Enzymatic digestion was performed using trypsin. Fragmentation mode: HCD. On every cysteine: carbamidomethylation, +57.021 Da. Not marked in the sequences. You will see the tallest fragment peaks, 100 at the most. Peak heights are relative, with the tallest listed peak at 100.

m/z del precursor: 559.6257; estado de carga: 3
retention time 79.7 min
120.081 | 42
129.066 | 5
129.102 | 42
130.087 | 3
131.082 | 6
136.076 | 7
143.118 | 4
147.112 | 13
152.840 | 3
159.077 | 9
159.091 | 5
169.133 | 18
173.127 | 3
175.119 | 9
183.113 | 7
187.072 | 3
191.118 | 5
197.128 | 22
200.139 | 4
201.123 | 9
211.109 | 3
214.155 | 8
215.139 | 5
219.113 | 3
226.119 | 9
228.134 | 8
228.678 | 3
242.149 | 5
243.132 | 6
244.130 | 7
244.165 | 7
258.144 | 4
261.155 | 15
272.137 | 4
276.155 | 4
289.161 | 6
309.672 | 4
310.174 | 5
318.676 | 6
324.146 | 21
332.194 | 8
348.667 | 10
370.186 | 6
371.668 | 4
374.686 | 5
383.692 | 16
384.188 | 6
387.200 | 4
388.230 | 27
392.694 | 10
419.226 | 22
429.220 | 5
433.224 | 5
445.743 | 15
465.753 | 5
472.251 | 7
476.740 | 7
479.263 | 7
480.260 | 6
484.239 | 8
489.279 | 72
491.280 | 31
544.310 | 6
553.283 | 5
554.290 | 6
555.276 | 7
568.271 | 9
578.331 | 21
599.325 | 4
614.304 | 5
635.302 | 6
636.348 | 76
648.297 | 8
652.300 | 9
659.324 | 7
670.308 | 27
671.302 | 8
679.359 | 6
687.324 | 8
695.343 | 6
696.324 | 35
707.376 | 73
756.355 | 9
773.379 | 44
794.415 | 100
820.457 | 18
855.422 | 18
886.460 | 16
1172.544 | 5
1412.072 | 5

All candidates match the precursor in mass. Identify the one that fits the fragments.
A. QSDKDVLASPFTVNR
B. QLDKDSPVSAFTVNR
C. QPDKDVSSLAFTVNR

Answer B: QLDKDSPVSAFTVNR. Matched b and y ions by option: 7 for A, 11 for B and 9 for C.

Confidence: 0.95
Ion assignments:
- 794.415: y7
- 636.348: y5
- 707.376: y6
- 489.279: y4
- 120.081: immonium F
- 388.230: y3
- 670.308: b6-NH3
- 419.226: internal AFTV
- 197.128: internal PV
- 169.133: internal PV-CO
- 383.692: b7-H2O^2
- 392.694: b7^2
- 201.123: internal TV
- 159.077: internal SA
- 175.119: y1
- 687.324: b6
- 214.155: a2
- 183.113: internal TV-H2O
- 244.130: internal DK
- 472.251: y4-NH3
- 476.740: b9-H2O^2
- 289.161: y2
- 384.188: b7-NH3^2
- 318.676: y5^2
- 131.082: internal SA-CO
- 242.149: b2
- 191.118: internal AF-CO
- 433.224: b8-H2O^2
- 258.144: internal VSA
- 309.672: y5-H2O^2
- 272.137: y2-NH3
- 219.113: internal AF
- 173.127: internal TV-CO